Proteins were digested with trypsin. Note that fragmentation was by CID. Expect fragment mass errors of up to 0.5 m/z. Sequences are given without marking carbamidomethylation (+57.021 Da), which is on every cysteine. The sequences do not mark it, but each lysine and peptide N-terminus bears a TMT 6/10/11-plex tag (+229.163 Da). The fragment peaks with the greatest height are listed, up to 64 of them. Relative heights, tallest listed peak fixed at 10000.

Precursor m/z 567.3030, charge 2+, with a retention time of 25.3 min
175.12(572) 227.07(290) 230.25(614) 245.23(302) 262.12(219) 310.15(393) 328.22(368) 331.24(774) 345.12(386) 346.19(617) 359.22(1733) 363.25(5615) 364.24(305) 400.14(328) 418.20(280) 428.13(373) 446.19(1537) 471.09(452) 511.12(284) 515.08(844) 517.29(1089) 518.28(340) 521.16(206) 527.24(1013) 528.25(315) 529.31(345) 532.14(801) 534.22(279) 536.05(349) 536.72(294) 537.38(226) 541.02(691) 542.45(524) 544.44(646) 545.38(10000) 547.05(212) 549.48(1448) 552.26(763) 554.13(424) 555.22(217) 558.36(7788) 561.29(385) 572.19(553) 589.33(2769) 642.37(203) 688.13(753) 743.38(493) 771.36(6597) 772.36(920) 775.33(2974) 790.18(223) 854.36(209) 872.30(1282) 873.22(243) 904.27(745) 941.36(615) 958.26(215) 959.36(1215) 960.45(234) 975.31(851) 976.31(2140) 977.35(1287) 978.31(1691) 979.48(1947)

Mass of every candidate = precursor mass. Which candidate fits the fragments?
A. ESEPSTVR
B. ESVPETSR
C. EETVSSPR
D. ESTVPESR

Option B, ESVPETSR.

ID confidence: 99%
Peak annotations:
175.12	y1
262.12	y2
331.24	a1
346.19	y3-NH3
359.22	b1
363.25	y3
364.24	y3 iso1
418.20	a2
428.13	b2-H2O
446.19	b2
517.29	a3
527.24	b3-H2O
528.25	b3-H2O iso1
545.38	b3
558.36	precursor-H2O++
572.19	y5-NH3
589.33	y5
642.37	b4
743.38	a5
771.36	b5
772.36	b5 iso1
775.33	y7
854.36	b6-H2O
872.30	b6
873.22	b6 iso1
941.36	b7-H2O
959.36	b7
960.45	b7 iso1